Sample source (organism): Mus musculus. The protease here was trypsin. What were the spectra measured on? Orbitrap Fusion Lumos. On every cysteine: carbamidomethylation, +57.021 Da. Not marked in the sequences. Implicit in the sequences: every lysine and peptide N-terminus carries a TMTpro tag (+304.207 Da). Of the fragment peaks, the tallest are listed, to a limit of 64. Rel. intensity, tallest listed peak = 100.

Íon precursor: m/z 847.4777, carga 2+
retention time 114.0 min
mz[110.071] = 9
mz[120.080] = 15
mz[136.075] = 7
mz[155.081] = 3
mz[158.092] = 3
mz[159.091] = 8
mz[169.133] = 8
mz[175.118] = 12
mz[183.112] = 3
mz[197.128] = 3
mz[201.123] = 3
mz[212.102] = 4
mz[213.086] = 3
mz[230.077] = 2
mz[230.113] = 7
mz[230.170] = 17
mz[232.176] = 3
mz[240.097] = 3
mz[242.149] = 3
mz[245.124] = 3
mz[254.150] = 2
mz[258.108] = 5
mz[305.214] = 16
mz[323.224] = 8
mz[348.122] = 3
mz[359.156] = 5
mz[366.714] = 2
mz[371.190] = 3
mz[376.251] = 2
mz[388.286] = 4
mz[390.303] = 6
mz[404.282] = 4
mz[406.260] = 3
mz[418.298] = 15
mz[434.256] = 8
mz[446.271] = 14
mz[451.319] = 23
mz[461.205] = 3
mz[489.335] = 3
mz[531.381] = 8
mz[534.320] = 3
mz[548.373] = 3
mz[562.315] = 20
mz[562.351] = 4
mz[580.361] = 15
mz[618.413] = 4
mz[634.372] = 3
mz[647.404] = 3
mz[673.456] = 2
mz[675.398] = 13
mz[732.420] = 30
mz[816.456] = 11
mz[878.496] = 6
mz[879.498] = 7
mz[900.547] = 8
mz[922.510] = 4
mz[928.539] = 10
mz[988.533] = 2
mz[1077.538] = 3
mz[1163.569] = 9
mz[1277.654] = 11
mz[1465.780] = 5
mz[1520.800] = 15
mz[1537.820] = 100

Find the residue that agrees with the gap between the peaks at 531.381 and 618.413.
Here the gap is 87.032, a match for serine (S) with its residue mass of 87.032.

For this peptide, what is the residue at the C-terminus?
Arginine, symbol R.

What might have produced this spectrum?
LLSMELQEALSR (almost certain, 99%)

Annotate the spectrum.
175.12 y1 | 446.27 y4 | 816.46 y7 | 1163.57 y10 | 418.30 b1 | 531.38 b2 | 618.41 b3 | 878.50 b5 | 158.09 y1-NH3 | 245.12 y2-NH3 | 390.30 a1 | 305.21 tag ion | 879.50 b5 isotope
Apparently also in the isolation window: EQLGPVTQEFWDNLEK [z=3] - 451.32 y1 | 562.32 b2 | 580.36 y2 | 675.40 b3 | 732.42 b4 | 922.51 y5 | 928.54 b6